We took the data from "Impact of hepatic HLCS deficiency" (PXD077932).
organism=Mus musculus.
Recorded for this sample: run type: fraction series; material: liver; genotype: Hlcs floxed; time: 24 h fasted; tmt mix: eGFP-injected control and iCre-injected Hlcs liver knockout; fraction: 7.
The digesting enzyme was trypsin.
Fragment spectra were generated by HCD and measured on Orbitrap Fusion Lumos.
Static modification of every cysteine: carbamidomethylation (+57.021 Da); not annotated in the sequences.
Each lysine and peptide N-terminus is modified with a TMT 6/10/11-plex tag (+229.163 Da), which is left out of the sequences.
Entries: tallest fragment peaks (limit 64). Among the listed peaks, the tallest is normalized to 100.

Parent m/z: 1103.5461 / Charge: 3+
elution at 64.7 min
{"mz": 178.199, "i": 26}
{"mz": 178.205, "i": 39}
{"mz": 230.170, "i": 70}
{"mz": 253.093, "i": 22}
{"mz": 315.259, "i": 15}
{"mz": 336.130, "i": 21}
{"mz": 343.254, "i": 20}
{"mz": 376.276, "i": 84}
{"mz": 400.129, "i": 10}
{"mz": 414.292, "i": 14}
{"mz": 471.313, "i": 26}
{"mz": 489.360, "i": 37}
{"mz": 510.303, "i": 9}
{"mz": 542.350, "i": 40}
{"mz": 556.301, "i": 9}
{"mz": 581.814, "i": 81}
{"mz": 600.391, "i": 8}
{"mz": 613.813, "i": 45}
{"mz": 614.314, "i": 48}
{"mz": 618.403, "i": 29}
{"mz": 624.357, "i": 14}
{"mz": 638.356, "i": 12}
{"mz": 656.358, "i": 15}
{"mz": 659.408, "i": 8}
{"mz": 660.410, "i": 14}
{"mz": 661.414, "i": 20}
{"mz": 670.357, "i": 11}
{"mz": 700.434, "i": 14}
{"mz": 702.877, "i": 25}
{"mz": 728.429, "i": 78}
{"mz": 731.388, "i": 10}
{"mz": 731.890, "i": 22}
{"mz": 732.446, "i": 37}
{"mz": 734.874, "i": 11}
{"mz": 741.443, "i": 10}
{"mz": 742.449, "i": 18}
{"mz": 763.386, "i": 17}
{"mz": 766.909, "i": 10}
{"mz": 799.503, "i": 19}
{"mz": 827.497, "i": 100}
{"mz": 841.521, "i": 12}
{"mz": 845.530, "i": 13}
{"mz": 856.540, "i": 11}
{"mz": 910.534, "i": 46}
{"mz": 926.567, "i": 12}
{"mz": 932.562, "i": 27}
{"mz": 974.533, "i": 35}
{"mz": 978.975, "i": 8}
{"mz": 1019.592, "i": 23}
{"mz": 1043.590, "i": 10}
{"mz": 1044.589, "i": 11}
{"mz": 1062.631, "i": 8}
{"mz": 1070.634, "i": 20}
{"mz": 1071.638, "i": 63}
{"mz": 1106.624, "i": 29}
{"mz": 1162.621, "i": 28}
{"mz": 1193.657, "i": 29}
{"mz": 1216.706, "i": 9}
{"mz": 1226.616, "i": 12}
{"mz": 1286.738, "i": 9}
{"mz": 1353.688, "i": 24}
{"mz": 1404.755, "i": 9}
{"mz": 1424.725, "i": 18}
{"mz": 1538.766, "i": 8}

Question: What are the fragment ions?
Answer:
- y1, 376.276
- y2, 489.360
- y3, 618.403
- y4, 732.446
- y5, 845.530
- y6, 932.562
- y7, 1019.592
- y7++, 510.303
- y8, 1106.624
- y9, 1193.657
- y10, 1353.688
- y11, 1424.725
- y12, 1538.766
- b1, 343.254
- b2, 471.313
- b3, 542.350
- b4, 728.429
- b5, 827.497
- b6, 974.533
- b7++, 556.301
- b8, 1226.616
- b8++, 613.813
- b9++, 670.357
- b10++, 734.874
- b11++, 763.386
- y3-H2O, 600.391
- b6-CH4SO, 910.534
- b8-CH4SO, 1162.621
- b10-CH4SO, 1404.755
- a1, 315.259
- a4, 700.434
- a5, 799.503
- internal HD, 253.093
- internal M[Oxidation]HD, 400.129
- tag ion, 230.170
- b8++ isotope, 614.314

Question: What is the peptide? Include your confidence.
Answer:
1. LQAWVM[Oxidation]HDIEGASSNACSSSSLNELK (confidence 0.99)

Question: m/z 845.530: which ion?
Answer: Ion y5 is the peak at m/z 845.530: the last 5 residues (LNELK), charge 1+.

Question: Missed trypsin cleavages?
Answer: The peptide contains none.

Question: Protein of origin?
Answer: ADP-ribosyl cyclase/cyclic ADP-ribose hydrolase 1 (Cd38, P56528), residues 242 to 267.